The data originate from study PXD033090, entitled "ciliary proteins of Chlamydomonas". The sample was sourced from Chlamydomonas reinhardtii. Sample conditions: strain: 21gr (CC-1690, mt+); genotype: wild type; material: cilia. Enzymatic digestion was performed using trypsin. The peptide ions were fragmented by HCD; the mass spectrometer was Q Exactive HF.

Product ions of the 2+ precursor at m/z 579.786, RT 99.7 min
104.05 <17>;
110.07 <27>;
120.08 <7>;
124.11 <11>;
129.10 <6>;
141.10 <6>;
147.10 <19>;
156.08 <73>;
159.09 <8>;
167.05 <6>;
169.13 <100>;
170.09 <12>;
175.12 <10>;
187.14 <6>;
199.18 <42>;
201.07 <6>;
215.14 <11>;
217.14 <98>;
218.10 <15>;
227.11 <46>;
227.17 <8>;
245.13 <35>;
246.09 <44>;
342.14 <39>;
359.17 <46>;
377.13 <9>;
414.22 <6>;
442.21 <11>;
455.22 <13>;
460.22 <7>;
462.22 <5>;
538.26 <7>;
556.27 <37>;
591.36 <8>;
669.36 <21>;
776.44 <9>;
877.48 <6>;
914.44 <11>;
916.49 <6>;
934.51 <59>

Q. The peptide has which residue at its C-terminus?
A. H, histidine.

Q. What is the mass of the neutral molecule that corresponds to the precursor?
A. 1157.557 Da = 2 × (m/z − 1.00728).

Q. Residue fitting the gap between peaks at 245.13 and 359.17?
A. Gap of 114.04 observed, consistent with residue mass 114.04 for asparagine (N).

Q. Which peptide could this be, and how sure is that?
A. IMNMITIDAH
Probability: 0.99

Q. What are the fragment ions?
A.
* 156.08 = y1
* 227.11 = y2
* 342.14 = y3
* 455.22 = y4
* 556.27 = y5
* 669.36 = y6
* 914.44 = y8
* 245.13 = b2
* 359.17 = b3
* 538.26 = y5-H2O
* 217.14 = a2
* 187.14 = internal IT-CO
* 215.14 = internal IT
* 218.10 = internal MN-CO
* 246.09 = internal MN
* 377.13 = internal MNM
* 460.22 = internal NMIT
* 104.05 = M immonium
* 110.07 = H immonium

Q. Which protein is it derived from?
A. Dynein alpha chain, flagellar outer arm (ODA11, Q39610), residues 1626 to 1635 (other genes whose proteins hold it: 1).